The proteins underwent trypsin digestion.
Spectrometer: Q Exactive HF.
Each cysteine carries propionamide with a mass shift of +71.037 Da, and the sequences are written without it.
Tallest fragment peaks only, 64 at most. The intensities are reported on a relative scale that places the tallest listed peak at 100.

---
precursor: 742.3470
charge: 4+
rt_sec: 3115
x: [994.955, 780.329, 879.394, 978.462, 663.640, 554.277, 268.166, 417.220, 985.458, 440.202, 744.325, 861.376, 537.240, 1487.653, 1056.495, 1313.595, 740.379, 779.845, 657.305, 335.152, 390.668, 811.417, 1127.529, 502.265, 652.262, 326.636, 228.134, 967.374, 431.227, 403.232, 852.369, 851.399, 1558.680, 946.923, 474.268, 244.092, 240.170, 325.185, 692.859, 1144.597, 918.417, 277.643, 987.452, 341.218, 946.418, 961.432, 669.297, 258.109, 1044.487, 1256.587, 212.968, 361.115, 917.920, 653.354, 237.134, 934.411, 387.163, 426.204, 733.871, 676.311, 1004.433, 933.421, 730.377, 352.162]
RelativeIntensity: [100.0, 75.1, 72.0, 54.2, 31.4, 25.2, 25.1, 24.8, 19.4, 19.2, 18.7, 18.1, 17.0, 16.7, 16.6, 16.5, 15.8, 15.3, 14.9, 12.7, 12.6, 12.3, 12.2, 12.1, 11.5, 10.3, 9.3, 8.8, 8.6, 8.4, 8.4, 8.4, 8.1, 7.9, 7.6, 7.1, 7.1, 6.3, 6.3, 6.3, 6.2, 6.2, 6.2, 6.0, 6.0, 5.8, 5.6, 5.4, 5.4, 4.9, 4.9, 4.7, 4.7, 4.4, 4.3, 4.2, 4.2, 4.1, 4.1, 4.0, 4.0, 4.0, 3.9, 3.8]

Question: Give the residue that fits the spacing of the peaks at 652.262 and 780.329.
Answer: It works out to 128.067, which fits glutamine (Q) (residue mass 128.059).

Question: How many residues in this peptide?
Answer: A total of 28 residues.

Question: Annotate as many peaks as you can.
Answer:
  417.220 y4+
  554.277 y5+
  277.643 y5++
  653.354 y6+
  740.379 y7+
  811.417 y8+
  985.458 y9+
  1056.495 y10+
  1127.529 y11+
  1256.587 y12+
  1313.595 y13+
  657.305 y13++
  1487.653 y14+
  744.325 y14++
  1558.680 y15+
  779.845 y15++
  861.376 y16++
  917.920 y17++
  946.418 y18++
  994.955 y19++
  663.640 y19+++
  1044.487 y20++
  237.134 b2+
  352.162 b3+
  537.240 b5+
  652.262 b6+
  326.636 b6++
  780.329 b7+
  390.668 b7++
  879.394 b8+
  440.202 b8++
  978.462 b9+
  852.369 y16-H2O++
  961.432 b9-NH3+
  946.923 b18-H2O++
  851.399 a8+
  228.134 internal-QV
  244.092 internal-QD
  258.109 internal-GEA
  268.166 internal-PGL
  361.115 internal-CGE
  431.227 internal-PGLY
  502.265 internal-PGLYA
  676.311 internal-PGLYAC
  918.417 y17++ M+1

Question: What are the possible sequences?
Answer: HVN(deam)GQDQVVPGLYACGEAACASVHGANR - 95%